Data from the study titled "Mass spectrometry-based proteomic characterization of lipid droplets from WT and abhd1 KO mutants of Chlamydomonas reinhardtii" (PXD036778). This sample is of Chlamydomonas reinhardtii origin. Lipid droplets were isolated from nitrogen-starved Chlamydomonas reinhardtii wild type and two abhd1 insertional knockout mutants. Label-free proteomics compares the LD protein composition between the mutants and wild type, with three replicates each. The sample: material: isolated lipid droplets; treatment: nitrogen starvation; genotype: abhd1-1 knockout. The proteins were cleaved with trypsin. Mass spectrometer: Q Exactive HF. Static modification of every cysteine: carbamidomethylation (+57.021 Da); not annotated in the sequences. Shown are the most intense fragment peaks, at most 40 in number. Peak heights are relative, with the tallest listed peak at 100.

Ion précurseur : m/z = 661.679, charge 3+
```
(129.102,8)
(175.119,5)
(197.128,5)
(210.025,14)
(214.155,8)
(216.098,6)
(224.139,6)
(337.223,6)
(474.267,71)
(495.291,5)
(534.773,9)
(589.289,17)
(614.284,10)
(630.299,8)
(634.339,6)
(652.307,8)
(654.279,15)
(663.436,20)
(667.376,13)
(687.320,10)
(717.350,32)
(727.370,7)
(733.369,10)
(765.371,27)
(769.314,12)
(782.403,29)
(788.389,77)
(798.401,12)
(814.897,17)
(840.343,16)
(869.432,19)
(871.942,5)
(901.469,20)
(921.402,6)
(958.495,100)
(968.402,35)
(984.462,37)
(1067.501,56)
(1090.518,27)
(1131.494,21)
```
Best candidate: QLIVGVNKM[Oxidation]DSDTAGYKK (99%)
Modified residues: oxidation on M9 | Share of listed intensity explained: 34% | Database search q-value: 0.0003 | Observed mass: 1982.015 Da | Order not shown by the fragments: Q1-I3, G5-V6, T13-A14, G15-K18
Labelled peaks:
mz,ion
495.29,y4
667.38,y6 +TA
782.40,y7 +D
869.43,y8 +S
984.46,y9 +D
1131.49,y10 +M[Oxidation]
630.30,y11^2+ +K
687.32,y12^2+ +N
765.37,y14^2+ +GV
814.90,y15^2+ +V
129.10,y1-H2O
1067.50,y10-CH4SO
733.37,y14-CH4SO^2+
224.14,b2-H2O
337.22,b3-H2O
214.16,a2
Probably mixed in: FSQGLAQDPTTR, 2+, precursor 660.83. Ions: y1 175.12, y4 474.27, y5 589.29, y6 717.35, y7 788.39, y8 901.47, y9 958.50